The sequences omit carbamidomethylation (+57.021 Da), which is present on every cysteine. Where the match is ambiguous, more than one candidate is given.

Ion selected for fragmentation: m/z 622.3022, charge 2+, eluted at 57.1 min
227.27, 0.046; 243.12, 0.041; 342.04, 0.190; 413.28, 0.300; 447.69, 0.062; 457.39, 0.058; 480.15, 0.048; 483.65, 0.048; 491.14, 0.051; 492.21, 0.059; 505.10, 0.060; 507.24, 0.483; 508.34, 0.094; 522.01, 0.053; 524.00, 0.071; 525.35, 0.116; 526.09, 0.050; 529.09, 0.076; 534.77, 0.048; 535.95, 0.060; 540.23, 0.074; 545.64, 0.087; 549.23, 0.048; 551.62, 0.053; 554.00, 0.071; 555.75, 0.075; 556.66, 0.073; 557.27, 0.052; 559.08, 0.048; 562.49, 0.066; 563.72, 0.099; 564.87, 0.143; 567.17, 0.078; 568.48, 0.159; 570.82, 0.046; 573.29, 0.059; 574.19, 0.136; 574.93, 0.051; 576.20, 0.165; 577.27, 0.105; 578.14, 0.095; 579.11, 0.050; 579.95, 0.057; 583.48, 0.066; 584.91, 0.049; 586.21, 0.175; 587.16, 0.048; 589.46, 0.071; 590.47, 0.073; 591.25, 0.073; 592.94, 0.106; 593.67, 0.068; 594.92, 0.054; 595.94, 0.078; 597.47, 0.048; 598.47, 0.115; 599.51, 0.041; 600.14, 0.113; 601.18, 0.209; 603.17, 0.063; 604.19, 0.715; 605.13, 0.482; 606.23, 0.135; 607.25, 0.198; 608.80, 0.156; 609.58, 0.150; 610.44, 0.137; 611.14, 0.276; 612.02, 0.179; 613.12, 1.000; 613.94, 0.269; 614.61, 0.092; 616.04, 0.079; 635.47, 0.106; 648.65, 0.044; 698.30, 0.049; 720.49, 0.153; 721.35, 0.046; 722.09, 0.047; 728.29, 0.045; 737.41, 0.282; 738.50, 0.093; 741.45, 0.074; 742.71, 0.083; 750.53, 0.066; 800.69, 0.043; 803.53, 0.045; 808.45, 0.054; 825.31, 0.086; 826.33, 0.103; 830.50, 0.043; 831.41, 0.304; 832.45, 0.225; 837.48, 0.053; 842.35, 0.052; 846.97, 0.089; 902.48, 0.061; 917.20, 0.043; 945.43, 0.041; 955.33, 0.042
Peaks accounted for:
precursor-H2O^2: 613.12
y4: 507.24
y7: 831.41
b4: 413.28
b7: 737.41
y4 iso1: 508.34
b7 iso1: 738.50
y8: 902.48
b5-H2O: 492.21
Putative peptide: NLNAPVQPFED, 35%
Measured neutral mass: 1242.590 Da

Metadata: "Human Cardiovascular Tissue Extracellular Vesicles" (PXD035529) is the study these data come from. Sample conditions: organism: Homo sapiens; material: aortic valve tissue extracellular vesicles. Digestion protease: trypsin. Acquisition: CID on Orbitrap Fusion Lumos. Fragments were measured at unit resolution, so match them within 0.5 m/z.